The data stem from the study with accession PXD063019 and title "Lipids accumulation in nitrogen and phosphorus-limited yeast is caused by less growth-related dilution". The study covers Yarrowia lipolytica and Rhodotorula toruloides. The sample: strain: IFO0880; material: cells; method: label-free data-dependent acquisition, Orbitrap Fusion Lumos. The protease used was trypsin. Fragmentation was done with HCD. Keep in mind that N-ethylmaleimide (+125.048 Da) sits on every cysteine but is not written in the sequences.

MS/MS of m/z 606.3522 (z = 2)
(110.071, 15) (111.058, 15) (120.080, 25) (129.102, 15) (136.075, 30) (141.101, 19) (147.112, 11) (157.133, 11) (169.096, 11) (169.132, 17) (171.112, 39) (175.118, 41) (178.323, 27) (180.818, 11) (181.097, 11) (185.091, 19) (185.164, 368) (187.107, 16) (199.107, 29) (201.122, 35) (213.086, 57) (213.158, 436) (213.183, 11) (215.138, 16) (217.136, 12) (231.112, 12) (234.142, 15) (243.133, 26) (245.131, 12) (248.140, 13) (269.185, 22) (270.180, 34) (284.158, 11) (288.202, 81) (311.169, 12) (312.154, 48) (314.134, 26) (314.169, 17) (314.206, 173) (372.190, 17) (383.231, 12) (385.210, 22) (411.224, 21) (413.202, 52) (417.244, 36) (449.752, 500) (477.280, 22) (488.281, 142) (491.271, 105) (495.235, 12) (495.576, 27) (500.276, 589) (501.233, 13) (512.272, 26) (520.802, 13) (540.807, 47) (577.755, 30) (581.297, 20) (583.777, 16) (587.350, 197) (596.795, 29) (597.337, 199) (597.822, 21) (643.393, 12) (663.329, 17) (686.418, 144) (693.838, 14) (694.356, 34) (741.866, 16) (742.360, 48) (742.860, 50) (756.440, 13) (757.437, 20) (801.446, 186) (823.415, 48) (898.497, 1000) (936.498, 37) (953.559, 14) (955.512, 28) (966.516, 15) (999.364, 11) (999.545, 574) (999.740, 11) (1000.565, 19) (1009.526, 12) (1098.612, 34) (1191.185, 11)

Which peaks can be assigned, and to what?
175.118,y1 +R
288.202,y2 +L
417.244,y3 +E
488.281,y4 +A
587.350,y5 +V
686.418,y6 +V
801.446,y7 +D
898.497,y8 +P
449.752,y8++
999.545,y9 +T
500.276,y9++
1098.612,y10 +V
213.158,b2 +LV
314.206,b3 +T
491.271,y9-H2O++
540.807,y10-H2O++
185.164,a2
171.112,internal VA
181.097,internal TP-H2O
185.091,internal PD-CO
199.107,internal TP
201.122,internal VT
213.086,internal PD
215.138,internal EL-CO
243.133,internal EL
270.180,internal VVA
312.154,internal PDV
314.134,internal TPD
314.169,internal DVV
385.210,internal DVVA
411.224,internal PDVV
413.202,internal VTPD

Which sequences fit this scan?
#1 LVTPDVVAELR (confidence 0.99)